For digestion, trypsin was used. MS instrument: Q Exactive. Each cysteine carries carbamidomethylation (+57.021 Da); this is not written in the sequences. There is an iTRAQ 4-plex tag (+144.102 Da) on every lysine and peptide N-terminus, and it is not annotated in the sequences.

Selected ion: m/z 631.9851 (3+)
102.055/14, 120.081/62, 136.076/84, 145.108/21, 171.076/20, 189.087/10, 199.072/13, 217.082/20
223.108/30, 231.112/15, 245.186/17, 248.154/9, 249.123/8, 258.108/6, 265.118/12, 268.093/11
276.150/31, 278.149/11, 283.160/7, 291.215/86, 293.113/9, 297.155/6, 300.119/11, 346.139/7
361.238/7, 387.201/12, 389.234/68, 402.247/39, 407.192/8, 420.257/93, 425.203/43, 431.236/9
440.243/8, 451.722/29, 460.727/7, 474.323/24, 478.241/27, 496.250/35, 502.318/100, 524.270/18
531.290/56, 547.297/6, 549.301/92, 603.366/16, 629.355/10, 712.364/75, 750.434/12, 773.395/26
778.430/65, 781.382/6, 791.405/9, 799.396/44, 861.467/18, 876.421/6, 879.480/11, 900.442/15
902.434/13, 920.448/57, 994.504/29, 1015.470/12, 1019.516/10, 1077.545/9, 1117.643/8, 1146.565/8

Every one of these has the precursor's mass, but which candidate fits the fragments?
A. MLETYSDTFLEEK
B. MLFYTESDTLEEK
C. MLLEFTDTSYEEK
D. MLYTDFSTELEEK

Candidate C, MLLEFTDTSYEEK.

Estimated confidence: very high
Peak labels: 102.055 Imm-E, 120.081 Imm-F, 136.076 Imm-Y, 145.108 whole tag, 171.076 internal TS-H2O, 189.087 internal TS, 199.072 internal TD-H2O, 217.082 internal TD, 231.112 internal FT-H2O, 248.154 a1, 249.123 internal FT, 265.118 internal YE-CO, 276.150 b1, 291.215 y1, 293.113 internal YE, 361.238 a2, 389.234 b2, 402.247 y2-H2O, 420.257 y2, 474.323 a3, 502.318 b3, 531.290 y3-H2O, 549.301 y3, 712.364 y4, 750.434 a5, 778.430 b5, 781.382 y5-H2O, 799.396 y5, 861.467 b6-H2O, 879.480 b6, 900.442 y6, 994.504 b7, 1015.470 y7, 1077.545 b8-H2O